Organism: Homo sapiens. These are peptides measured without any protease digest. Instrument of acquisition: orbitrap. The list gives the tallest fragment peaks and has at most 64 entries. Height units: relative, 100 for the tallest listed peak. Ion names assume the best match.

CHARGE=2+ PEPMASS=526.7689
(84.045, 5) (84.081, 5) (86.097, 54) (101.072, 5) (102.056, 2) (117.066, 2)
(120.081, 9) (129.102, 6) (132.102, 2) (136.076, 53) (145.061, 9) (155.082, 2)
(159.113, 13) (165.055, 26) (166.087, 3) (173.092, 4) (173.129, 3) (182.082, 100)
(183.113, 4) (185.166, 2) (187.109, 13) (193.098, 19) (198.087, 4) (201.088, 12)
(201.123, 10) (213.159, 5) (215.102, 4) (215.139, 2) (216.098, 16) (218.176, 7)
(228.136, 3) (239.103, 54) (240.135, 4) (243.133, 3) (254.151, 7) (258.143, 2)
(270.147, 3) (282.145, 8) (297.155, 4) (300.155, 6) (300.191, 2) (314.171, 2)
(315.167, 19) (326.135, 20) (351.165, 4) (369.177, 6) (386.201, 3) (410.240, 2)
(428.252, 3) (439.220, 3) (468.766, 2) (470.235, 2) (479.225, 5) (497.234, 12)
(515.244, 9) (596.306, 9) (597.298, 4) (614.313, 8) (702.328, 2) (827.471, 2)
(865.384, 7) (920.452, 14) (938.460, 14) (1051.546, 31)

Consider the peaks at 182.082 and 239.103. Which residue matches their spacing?
The distance between the peaks is 57.021, which fits the residue mass of glycine (G), 57.021.

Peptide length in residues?
Its length is 10 residues.

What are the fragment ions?
182.082 [y1]; 239.103 [y2]; 326.135 [y3]; 439.220 [y4]; 201.088 [b2]; 300.155 [b3]; 515.244 [b5]; 614.313 [b6]; 282.145 [b3-H2O]; 369.177 [b4-H2O]; 497.234 [b5-H2O]; 596.306 [b6-H2O]; 102.056 [a1]; 173.092 [a2]; 117.066 [internal SG-CO]; 145.061 [internal SG]; 159.113 [internal VS-CO]; 173.129 [internal LS-CO]; 183.113 [internal LS-H2O]; 185.166 [internal VL-CO]; 187.109 [internal VS]; 198.087 [internal SQ-H2O]; 201.123 [internal LS]; 213.159 [internal VL]; 216.098 [internal SQ]; 228.136 [internal QV]; 240.135 [internal AVS-H2O]; 258.143 [internal AVS]; 297.155 [internal VSQ-H2O]; 300.191 [internal VLS]; 315.167 [internal VSQ]; 386.201 [internal AVSQ]; 428.252 [internal SQVL]; 84.045 [imm E-H2O]; 86.097 [imm L/I]; 101.072 [imm Q]; 136.076 [imm Y]

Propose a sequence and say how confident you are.
EAVSQVLSGY
How sure: 99%

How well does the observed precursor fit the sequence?
Compared with the calculated m/z (526.7666), the error amounts to +4.4 ppm.

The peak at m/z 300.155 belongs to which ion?
m/z 300.155, ion b3, the first 3 residues (EAV), charge 1+.

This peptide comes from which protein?
Transcription factor SOX-10 (SOX10, P56693), residues 74 to 83.

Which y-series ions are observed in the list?
y1, y2, y3 and y4.